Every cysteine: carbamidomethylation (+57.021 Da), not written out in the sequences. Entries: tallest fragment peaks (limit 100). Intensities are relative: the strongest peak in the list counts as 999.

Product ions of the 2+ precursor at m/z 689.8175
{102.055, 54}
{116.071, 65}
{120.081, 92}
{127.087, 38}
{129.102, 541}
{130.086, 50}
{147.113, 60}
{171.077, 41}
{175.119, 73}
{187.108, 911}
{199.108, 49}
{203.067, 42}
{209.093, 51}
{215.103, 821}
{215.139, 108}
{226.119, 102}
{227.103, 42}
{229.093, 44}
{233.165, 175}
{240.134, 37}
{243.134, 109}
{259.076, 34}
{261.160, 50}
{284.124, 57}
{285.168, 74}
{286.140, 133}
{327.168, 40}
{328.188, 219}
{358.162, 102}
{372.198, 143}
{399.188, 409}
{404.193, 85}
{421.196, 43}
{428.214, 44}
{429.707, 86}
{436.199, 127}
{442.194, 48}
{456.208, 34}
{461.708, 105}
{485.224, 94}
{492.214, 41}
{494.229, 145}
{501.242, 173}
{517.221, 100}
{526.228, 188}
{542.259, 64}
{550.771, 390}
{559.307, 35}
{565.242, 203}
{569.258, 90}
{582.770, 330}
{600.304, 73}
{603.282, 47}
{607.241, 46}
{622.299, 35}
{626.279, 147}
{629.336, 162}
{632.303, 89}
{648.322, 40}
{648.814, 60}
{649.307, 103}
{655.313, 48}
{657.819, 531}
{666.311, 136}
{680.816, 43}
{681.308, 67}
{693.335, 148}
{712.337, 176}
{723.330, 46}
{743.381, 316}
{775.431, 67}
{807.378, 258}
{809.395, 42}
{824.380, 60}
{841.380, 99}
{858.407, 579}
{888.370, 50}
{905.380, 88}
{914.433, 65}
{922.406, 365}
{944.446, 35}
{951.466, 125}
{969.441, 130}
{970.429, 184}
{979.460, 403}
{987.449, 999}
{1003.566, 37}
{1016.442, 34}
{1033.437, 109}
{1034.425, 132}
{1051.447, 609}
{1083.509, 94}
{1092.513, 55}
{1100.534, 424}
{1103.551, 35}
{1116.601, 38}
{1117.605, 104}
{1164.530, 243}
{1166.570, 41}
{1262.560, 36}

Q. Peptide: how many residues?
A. It has 11 residues.

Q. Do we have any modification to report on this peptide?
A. Yes, this peptide has oxidation on M10.

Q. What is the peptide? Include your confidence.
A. DVIEDNKENM[Oxidation]R
Match confidence: 99%

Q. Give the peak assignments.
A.
102.055 → immonium E
175.119 → y1
187.108 → a2
215.103 → b2
328.188 → b3
358.162 → int IED
372.198 → y3-CH4SO
399.188 → b7-NH3^2
404.193 → y6^2
429.707 → y7-CH4SO^2
436.199 → y3
461.708 → y7^2
494.229 → y8-CH4SO^2
501.242 → y4-CH4SO
517.221 → y8-H2O^2
526.228 → y8^2
550.771 → y9-CH4SO^2
565.242 → y4
582.770 → y9^2
600.304 → y10-CH4SO^2
629.336 → y5-CH4SO
632.303 → y10^2
657.819 → precursor-CH4SO^2
680.816 → precursor-H2O^2
681.308 → precursor-NH3^2
693.335 → y5
743.381 → y6-CH4SO
807.378 → y6
858.407 → y7-CH4SO
905.380 → y7-NH3
922.406 → y7
987.449 → y8-CH4SO
1033.437 → y8-H2O
1034.425 → y8-NH3
1051.447 → y8
1100.534 → y9-CH4SO
1164.530 → y9

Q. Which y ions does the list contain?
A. y1, y3, y4, y5, y6, y7, y8, y9 and y10.

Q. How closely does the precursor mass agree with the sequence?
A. Error +0.7 ppm vs. calculated m/z 689.8170.

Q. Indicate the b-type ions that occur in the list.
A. b2 and b3.

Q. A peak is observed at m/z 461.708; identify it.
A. Ion: y7^2. m/z: 461.708. Corresponds to the last 7 residues (DNKENMR), charge 2+.